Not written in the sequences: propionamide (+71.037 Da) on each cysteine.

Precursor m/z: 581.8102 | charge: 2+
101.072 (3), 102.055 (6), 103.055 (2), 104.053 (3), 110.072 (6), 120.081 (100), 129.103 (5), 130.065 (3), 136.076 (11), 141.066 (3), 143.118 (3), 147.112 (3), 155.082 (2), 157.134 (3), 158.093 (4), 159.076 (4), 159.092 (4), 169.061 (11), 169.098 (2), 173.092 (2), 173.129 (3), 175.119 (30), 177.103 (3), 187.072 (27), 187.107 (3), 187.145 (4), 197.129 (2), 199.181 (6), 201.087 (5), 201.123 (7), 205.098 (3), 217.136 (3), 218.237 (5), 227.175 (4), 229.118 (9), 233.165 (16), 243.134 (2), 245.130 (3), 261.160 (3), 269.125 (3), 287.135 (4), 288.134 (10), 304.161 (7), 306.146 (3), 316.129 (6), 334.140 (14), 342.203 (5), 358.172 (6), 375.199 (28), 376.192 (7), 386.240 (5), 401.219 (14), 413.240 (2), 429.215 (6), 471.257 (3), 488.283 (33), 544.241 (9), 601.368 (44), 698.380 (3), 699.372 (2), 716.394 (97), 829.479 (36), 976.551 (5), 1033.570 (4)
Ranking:
#1 EGFIDLLAER [confident, 99%]
Modifications: none
Chemical formula: C52H83N13O17
Monoisotopic mass: 1161.6030 Da
Error: +2.5 ppm
Explained intensity: 83%
Backbone bonds with an ion: 9 of 9
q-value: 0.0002
Order not shown by the fragments: none
Explained peaks: 102.055: a1 | 120.081: Imm-F | 158.093: y1-NH3 | 159.076: a2 | 169.061: b2-H2O | 173.092: int AE-CO | 175.119: y1 | 177.103: int GF-CO | 187.072: b2 | 199.181: int LL-CO | 201.087: int AE | 201.123: int ID-CO | 205.098: int GF | 227.175: int LL | 229.118: int ID | 233.165: int FI-CO | 261.160: int FI | 287.135: y2-NH3 | 304.161: y2 | 306.146: a3 | 316.129: b3-H2O | 334.140: b3 | 342.203: int IDL | 358.172: y3-NH3 | 375.199: y3 | 413.240: int DLLA | 429.215: b4-H2O | 471.257: y4-NH3 | 488.283: y4 | 544.241: b5-H2O | 601.368: y5 | 698.380: y6-H2O | 699.372: y6-NH3 | 716.394: y6 | 829.479: y7 | 976.551: y8 | 1033.570: y9

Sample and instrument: enzyme=trypsin. Recorded on Q Exactive.